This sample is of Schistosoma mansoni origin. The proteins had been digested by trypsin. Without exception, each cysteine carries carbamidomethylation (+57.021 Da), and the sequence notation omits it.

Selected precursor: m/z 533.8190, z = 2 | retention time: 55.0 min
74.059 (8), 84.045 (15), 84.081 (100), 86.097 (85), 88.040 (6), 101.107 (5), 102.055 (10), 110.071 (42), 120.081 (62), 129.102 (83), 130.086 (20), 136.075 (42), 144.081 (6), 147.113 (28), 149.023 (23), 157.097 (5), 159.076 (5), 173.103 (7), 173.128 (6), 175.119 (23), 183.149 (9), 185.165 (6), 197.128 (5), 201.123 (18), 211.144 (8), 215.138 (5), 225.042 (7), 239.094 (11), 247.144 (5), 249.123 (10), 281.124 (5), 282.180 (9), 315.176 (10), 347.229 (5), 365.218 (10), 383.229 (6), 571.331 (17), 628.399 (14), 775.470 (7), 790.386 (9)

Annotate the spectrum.
immonium T (74.059) | immonium K-17 (84.081) | immonium L/I (86.097) | a1 (101.107) | immonium F (120.081) | y1-18 (129.102) | y1-17 (130.086) | immonium Y (136.075) | y1 (147.113) | y4-17(2+) (201.123) | PLA internal (282.180) | y3 (347.229) | PLAT internal (383.229) | y6 (628.399) | y7 (775.470)

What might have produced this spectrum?
KYFPLATVK
P(correct): 99%